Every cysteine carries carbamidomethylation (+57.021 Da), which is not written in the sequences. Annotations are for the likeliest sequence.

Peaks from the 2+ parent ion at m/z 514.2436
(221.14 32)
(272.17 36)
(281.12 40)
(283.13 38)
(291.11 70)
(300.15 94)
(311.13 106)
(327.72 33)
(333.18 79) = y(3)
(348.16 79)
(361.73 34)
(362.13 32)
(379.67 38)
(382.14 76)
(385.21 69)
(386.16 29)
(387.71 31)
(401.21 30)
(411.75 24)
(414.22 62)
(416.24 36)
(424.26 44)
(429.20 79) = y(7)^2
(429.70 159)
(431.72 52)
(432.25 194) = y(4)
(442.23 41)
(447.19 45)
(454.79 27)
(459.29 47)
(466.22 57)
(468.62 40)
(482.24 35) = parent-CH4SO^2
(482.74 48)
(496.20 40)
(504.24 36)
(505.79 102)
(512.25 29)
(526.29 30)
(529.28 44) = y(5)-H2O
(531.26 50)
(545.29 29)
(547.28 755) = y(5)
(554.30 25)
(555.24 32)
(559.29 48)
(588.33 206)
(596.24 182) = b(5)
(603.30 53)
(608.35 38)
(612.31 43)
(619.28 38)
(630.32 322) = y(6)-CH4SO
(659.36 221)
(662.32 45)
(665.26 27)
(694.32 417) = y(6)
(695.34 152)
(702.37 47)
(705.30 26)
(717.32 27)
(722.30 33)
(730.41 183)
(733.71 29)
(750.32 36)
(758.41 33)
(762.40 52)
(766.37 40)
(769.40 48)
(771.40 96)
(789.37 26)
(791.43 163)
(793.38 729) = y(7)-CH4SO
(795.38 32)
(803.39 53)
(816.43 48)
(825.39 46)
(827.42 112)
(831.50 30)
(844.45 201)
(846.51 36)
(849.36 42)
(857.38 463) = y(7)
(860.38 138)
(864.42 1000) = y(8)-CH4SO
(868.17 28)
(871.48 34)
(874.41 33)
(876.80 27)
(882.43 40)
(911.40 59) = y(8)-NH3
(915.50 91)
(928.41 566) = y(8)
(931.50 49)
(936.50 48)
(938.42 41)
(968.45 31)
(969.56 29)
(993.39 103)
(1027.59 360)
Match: VAYM(ox)DVSAR
Probability: 0.99
Calculated monoisotopic mass: 1026.4804 Da | Matched intensity: 48% | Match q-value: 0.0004 | Observed mass: 1026.473 Da

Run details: Protease for the digest: trypsin. Instrument used: timsTOF Pro.